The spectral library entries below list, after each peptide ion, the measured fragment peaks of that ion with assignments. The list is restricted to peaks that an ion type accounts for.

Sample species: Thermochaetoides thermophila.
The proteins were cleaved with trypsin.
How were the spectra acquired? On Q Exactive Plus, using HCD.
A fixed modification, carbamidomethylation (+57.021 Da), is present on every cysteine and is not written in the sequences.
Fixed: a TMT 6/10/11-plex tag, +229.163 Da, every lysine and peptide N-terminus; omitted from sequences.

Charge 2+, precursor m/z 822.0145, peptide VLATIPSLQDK
230.170 (0.61) (tag ion)
301.243 (0.16) (a1)
329.237 (0.32) (b1)
376.275 (0.51) (y1)
442.321 (0.23) (b2)
491.301 (0.11) (y2)
513.358 (0.26) (b3)
586.412 (0.03) (a4)
596.394 (0.10) (b4-H2O)
614.405 (0.44) (b4)
619.359 (0.11) (y3)
709.478 (0.17) (b5-H2O)
727.490 (0.38) (b5)
732.444 (0.05) (y4)
813.002 (0.06) (p-H2O++)
819.475 (0.04) (y5)
898.517 (0.04) (y6-H2O)
916.529 (1.00) (y6)
1024.663 (0.03) (b8)
1029.609 (0.14) (y7)
1130.657 (0.17) (y8)
1201.691 (0.17) (y9)
1267.743 (0.08) (b10)
1314.783 (0.20) (y10)
Confidence in the match: 90%

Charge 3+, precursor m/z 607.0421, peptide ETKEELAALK
230.170 (0.72) (tag ion)
359.212 (0.17) (b1)
376.275 (1.00) (y1)
409.262 (0.10) (b3++)
473.784 (0.21) (b4++)
489.359 (0.37) (y2)
538.305 (0.85) (b5++)
560.397 (0.39) (y3)
594.847 (0.55) (b6++)
601.039 (0.32) (p-H2O+++)
630.365 (0.58) (b7++)
631.433 (0.49) (y4)
665.885 (0.58) (b8++)
680.430 (0.08) (y8++)
722.427 (0.25) (b9++)
730.958 (0.26) (y9++)
744.518 (0.31) (y5)
873.558 (0.13) (y6)
1002.601 (0.09) (y7)
1330.765 (0.07) (b8)
Confidence in the match: 99%

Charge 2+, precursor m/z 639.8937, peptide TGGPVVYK
136.075 (0.06) (imm(Y))
230.170 (1.00) (tag ion)
303.222 (0.17) (a1)
331.217 (0.38) (b1)
376.275 (0.55) (y1)
388.238 (0.18) (b2)
417.264 (0.10) (a3)
445.259 (0.40) (b3)
539.338 (0.90) (y2)
542.310 (0.04) (b4)
630.888 (0.35) (p-H2O++)
712.451 (0.17) (a6)
737.474 (0.05) (y4)
740.449 (0.70) (b6)
834.528 (0.41) (y5)
875.519 (0.06) (a7)
891.547 (0.25) (y6)
903.512 (0.36) (b7)
948.570 (0.68) (y7)
Confidence in the match: 99%